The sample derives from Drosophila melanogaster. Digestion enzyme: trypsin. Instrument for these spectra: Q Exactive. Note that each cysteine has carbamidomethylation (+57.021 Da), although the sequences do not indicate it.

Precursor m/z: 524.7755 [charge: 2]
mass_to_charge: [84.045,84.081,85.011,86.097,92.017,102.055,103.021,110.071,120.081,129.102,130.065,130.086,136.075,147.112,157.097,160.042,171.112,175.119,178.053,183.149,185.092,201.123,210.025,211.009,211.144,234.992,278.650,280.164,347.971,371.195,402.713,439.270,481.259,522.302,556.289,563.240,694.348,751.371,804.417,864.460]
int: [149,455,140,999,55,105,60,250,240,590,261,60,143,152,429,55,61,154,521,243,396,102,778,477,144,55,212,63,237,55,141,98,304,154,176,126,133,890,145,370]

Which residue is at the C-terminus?
It is arginine (R).

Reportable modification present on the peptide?
Modifications to report: none.

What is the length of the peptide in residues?
Length: 10 residues.

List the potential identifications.
SPLGGDFLSR
How sure: high, 99%

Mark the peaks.
* 86.097 = imm. L/I
* 120.081 = imm. F
* 157.097 = a2
* 171.112 = int LG
* 175.119 = y1
* 183.149 = int PL-CO
* 185.092 = b2
* 201.123 = int LS
* 211.144 = int PL
* 280.164 = b3-H2O
* 481.259 = y9^2+
* 522.302 = y4
* 694.348 = y6
* 751.371 = y7
* 864.460 = y8

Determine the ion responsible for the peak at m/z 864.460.
At m/z 864.460: y8, corresponding to the last 8 residues (LGGDFLSR), charge 1+.

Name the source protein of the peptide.
Brahma associated protein 55kD (Bap55, Q7K012), residues 200 to 209.

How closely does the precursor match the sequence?
Computed m/z 524.7747, giving +1.5 ppm error.

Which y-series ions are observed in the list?
y1, y4, y6, y7, y8 and y9.